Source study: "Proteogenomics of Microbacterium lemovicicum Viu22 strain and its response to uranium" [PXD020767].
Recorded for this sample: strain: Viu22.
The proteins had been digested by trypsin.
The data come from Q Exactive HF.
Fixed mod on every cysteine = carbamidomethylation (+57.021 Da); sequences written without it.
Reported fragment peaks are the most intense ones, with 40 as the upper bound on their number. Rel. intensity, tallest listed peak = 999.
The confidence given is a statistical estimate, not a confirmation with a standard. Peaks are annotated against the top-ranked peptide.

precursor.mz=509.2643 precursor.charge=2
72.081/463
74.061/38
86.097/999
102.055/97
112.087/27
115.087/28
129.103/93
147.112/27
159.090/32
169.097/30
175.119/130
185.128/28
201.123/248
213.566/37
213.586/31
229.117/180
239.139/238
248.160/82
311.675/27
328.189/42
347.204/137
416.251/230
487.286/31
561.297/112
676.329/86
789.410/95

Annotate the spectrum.
175.119 y1; 347.204 y3; 561.297 y5; 676.329 y6; 789.410 y7; 229.117 b2; 201.123 a2; 328.189 int IDV; 72.081 immonium V; 74.061 immonium T; 86.097 immonium L/I; 102.055 immonium E; 112.087 immonium R-NH3

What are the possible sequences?
VEIDVDTAR - 0.99